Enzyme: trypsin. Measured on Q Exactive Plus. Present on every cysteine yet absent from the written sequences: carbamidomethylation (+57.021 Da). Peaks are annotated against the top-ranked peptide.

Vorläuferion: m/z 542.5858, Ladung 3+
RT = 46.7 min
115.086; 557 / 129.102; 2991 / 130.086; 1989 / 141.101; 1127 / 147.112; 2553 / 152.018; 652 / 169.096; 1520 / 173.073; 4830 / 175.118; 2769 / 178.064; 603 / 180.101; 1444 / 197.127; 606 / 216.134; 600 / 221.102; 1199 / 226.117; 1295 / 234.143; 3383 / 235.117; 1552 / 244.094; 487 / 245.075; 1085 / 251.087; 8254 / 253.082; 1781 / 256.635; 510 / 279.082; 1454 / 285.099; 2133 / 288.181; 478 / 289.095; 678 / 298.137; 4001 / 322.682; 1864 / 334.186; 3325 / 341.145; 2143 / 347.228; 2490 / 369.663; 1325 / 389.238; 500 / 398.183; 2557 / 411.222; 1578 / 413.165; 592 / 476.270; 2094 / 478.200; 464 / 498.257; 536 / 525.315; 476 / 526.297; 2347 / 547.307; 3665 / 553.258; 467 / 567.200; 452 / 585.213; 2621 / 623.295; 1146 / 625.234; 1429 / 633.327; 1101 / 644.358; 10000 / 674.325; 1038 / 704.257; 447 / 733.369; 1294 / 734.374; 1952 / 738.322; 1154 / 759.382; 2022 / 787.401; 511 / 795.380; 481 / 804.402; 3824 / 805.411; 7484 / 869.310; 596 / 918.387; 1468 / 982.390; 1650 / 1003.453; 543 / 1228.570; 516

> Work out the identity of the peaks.
147.112 -> y1 +K, 234.143 -> y2 +S, 347.228 -> y3 +L, 476.270 -> y4 +E, 547.307 -> y5 +A, 644.358 -> y6 +P, 322.682 -> y6^2, 759.382 -> y7 +D, 1003.453 -> y9 +DE, 1228.570 -> y11 +PQ, 398.183 -> b3 +IM(+15.99)H, 623.295 -> b5 +PQ, 738.322 -> b6 +D, 369.663 -> b6^2, 982.390 -> b8 +ED, 129.102 -> y1-H2O, 130.086 -> y1-NH3, 216.134 -> y2-H2O, 197.127 -> b2-CH4SO, 334.186 -> b3-CH4SO, 674.325 -> b6-CH4SO, 918.387 -> b8-CH4SO, 298.137 -> int. PAE, 341.145 -> int. PQD, 411.222 -> int. PAEL, 413.165 -> int. EDPA, 478.200 -> int. HPQD, 498.257 -> int. PAELS, 585.213 -> int. PQDED

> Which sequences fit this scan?
IM(+15.99)HPQDEDPAELSK [0.99]

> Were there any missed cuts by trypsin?
Zero missed sites.

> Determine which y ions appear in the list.
y1, y2, y3, y4, y5, y6, y7, y9 and y11.